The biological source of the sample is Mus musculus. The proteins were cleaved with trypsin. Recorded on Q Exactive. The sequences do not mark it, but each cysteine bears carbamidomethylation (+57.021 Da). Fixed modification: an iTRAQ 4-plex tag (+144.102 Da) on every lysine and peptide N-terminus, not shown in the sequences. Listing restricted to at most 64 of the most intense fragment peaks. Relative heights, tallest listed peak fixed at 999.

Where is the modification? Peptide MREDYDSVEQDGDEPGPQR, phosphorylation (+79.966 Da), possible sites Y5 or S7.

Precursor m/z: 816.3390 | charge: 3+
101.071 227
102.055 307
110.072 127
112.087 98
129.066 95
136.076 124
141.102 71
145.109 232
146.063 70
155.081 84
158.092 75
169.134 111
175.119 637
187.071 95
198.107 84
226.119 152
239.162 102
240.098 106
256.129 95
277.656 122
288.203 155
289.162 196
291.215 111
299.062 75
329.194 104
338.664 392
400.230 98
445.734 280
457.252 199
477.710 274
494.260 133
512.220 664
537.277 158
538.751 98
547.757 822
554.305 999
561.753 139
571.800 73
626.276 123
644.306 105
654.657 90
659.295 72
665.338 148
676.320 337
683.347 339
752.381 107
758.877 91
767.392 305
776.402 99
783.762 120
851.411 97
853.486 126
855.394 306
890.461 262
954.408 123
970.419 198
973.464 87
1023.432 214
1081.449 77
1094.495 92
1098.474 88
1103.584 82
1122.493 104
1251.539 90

The site is S7, and the peptide is written MREDYDS[Phospho]VEQDGDEPGPQR. Placement on S7 fits b6++ at 477.710 and b6 at 954.408; placement on Y5 does not.

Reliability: 99%
Matched peaks:
imm Q 101.071
imm E 102.055
imm R-NH3 112.087
imm Y 136.076
tag ion 145.109
internal PG 155.081
y1-NH3 158.092
y1 175.119
internal PQ 226.119
y5++ 277.656
b4++ 338.664
y3 400.230
y4 457.252
b6++ 477.710
b7-H3PO4++ 512.220
y5-NH3 537.277
y5 554.305
b8-H3PO4++ 561.753
b9-H3PO4++ 626.276
b4-NH3 659.295
y6-H2O 665.338
b4 676.320
y6 683.347
y8 855.394
b6 954.408
y9 970.419
b7-H3PO4 1023.432
y10-NH3 1081.449
y10 1098.474
b8-H3PO4 1122.493
b9-H3PO4 1251.539